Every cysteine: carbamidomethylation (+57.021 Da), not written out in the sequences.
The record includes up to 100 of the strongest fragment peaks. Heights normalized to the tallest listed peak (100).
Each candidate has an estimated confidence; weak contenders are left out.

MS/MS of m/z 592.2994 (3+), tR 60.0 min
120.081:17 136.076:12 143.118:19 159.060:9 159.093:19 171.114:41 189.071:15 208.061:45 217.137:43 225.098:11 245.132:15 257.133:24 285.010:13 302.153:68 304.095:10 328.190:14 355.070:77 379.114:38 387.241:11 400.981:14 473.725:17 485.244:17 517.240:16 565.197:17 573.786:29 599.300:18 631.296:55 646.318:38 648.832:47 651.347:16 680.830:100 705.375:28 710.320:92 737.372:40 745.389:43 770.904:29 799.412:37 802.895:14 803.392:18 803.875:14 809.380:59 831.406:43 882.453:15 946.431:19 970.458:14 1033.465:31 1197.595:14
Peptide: LGMIVDLSHVSAETM[+15.9949]R
Confidence: 0.99
PTMs: oxidation on M15 | Mass error: +0.6 ppm | Intensity explained: 67% | Backbone bonds with an ion: 10 of 15 | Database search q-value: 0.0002 | Protein match: Dipeptidase (AO090023000428, Q2UHJ0) | Residues: 195-210 | Species: Aspergillus oryzae | Residues the ladder does not order: S11-R16
Ion assignments: 710.32 = y6 | 809.38 = y7 | 946.43 = y8 | 473.73 = y8^2 | 1033.47 = y9 | 517.24 = y9^2 | 573.79 = y10^2 | 631.30 = y11^2 | 680.83 = y12^2 | 737.37 = y13^2 | 802.90 = y14^2 | 831.41 = y15^2 | 171.11 = b2 | 302.15 = b3 | 646.32 = y6-64 | 745.39 = y7-64 | 485.24 = y9-64^2 | 599.30 = y11-64^2 | 648.83 = y12-64^2 | 705.38 = y13-64^2 | 143.12 = a2 | 217.14 = internal-MI-28 | 225.10 = internal-SH | 245.13 = internal-MI | 328.19 = internal-IVD | 803.39 = y14^2 isotope

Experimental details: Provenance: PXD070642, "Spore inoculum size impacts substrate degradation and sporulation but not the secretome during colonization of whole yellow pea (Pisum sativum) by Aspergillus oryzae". The study's record names Lathyrus oleraceus and Aspergillus oryzae RIB40. Conditions of this sample: material: aqueous extract of colonized pea; time: 7 days; medium: whole yellow pea (solid-state fermentation). The proteins were cleaved with trypsin. The instrument used was Orbitrap Exploris 480.